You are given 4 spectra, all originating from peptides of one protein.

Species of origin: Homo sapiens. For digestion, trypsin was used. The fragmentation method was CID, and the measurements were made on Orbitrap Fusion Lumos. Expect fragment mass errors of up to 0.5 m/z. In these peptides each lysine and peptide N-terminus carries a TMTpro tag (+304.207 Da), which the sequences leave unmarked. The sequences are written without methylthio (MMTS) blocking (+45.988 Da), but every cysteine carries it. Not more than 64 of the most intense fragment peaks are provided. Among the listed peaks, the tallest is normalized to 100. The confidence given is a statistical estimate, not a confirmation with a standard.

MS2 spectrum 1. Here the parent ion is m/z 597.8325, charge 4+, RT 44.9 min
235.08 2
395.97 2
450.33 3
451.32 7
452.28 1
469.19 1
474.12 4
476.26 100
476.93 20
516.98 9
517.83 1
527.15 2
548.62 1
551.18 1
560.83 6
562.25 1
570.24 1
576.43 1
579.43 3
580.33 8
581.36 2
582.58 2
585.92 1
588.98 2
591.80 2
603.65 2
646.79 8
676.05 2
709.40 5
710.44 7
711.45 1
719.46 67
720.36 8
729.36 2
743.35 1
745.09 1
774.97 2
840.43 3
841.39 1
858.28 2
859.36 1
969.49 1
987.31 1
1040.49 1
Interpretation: VKDPHYAEMEEK
P(correct): 99%
Marked peaks: 451.32 -> y1; 580.33 -> y2; 709.40 -> y3; 719.46 -> y9(2+); 476.26 -> b3(2+); 450.33 -> b6(3+); 516.98 -> b8(3+); 560.83 -> b9(3+); 646.79 -> b11(3+); 452.28 -> y1+i; 581.36 -> y2+i

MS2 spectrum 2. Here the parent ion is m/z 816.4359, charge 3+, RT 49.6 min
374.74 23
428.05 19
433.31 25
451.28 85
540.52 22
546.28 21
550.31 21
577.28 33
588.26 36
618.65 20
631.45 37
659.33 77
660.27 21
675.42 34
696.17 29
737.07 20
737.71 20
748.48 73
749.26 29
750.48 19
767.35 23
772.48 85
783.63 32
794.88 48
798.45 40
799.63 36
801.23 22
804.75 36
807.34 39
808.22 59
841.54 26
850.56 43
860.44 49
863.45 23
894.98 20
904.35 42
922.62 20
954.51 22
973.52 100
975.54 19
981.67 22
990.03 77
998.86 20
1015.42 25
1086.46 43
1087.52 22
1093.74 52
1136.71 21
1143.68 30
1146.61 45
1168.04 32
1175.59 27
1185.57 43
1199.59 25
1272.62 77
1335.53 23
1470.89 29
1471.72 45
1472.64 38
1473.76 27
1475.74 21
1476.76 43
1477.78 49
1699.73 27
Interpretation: ELQGDGPPSSPTNDPTVK
P(correct): 99%
Marked peaks: 451.28 -> y1; 550.31 -> y2; 748.48 -> y4; 374.74 -> y4(2+); 863.45 -> y5; 1175.59 -> y8; 588.26 -> y8(2+); 772.48 -> y12(2+); 801.23 -> y13(2+); 904.35 -> b6; 1185.57 -> b9; 1272.62 -> b10; 1699.73 -> b14; 850.56 -> b14(2+); 433.31 -> y1-H2O; 841.54 -> b14-H2O(2+); 990.03 -> b17-H2O(2+); 675.42 -> b3 or y10(2+)

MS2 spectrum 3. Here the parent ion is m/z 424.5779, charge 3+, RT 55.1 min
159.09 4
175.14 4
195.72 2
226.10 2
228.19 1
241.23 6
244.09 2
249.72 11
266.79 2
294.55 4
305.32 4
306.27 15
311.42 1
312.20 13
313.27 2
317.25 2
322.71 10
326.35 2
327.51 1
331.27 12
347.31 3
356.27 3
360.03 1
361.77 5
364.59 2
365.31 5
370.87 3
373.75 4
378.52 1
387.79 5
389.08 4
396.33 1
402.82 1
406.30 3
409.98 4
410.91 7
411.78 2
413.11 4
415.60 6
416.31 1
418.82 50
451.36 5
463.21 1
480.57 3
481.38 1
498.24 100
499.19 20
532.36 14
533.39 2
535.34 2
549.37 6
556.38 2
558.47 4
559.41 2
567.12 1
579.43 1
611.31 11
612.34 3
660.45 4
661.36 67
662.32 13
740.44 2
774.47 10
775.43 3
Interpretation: LNEIWHR
P(correct): 99%
Marked peaks: 175.14 -> y1; 312.20 -> y2; 498.24 -> y3; 249.72 -> y3(2+); 611.31 -> y4; 306.27 -> y4(2+); 370.87 -> y5(2+); 532.36 -> b2; 661.36 -> b3; 331.27 -> b3(2+); 774.47 -> b4; 387.79 -> b4(2+); 549.37 -> b6(2+); 418.82 -> parent-H2O(3+); 159.09 -> imm. W; 499.19 -> y3+i; 533.39 -> b2+i; 612.34 -> y4+i; 662.32 -> b3+i; 775.43 -> b4+i

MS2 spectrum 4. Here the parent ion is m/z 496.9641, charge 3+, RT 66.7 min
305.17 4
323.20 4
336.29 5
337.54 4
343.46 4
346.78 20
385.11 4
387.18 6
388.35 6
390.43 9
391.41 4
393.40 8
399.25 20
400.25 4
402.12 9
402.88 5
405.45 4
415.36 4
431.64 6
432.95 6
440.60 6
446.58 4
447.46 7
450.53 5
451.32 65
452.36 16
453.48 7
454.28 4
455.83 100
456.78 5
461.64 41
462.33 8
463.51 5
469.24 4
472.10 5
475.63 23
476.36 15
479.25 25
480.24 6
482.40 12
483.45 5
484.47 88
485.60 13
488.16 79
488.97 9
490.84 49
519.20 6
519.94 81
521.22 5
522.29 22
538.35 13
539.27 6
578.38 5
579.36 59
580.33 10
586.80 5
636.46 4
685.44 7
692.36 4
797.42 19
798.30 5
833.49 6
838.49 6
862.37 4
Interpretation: M[Oxidation]MTILGAK
P(correct): 95%
Marked peaks: 451.32 -> y1; 522.29 -> y2; 579.36 -> y3; 692.36 -> y4; 346.78 -> y4(2+); 797.42 -> b4; 399.25 -> b4(2+); 455.83 -> b5(2+); 484.47 -> b6(2+); 519.94 -> b7(2+); 390.43 -> b4-H2O(2+); 452.36 -> y1+i; 580.33 -> y3+i; 798.30 -> b4+i

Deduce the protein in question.
Chromodomain-helicase-DNA-binding protein 3 (CHD3, Q12873).